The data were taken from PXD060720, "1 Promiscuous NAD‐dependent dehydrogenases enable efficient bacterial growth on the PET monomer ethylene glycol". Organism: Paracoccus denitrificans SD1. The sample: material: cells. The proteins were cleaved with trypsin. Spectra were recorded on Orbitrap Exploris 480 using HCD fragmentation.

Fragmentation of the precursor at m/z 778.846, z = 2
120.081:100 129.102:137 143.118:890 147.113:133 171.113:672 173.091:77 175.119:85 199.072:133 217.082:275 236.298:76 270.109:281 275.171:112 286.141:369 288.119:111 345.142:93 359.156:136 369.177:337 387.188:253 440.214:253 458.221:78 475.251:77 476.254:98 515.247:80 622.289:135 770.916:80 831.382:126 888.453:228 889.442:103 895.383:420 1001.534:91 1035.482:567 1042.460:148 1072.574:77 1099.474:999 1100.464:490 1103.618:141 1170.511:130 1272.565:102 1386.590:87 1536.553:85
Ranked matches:
- AVDTAGFDSAM(ox)AEQK	0.99
Mods: oxidation on M11
Calculated monoisotopic mass: 1555.6824 Da
Share of listed intensity explained: 80%
Backbone bonds with an ion: 10 of 14
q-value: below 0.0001
From protein: Alanine--tRNA ligase (alaS, A1AZL6)
Protein's organism: Paracoccus denitrificans
Order not shown by the fragments: A1-V2, D8-A10, A12-E13
Annotation:
  1099.474 y(10)
  143.118 a(2)
  171.113 b(2)
  1035.482 y(10)-CH4SO
  895.383 y(8)
  286.141 b(3)
  369.177 b(4)-H2O
  270.109 int. DTA-H2O
  217.082 int. DT
  440.214 b(5)-H2O
  387.188 b(4)
  1042.460 y(9)
  129.102 y(1)-H2O
  622.289 y(5)
  147.113 y(1)
  199.072 int. DT-H2O
  1170.511 y(11)
  831.382 y(8)-CH4SO
  275.171 y(2)
  288.119 int. DTA
  120.081 imm. F
  345.142 int. DTAG
  1386.590 y(13)
  515.247 b(6)
  458.221 b(5)
  173.091 int. TA
  475.251 y(4)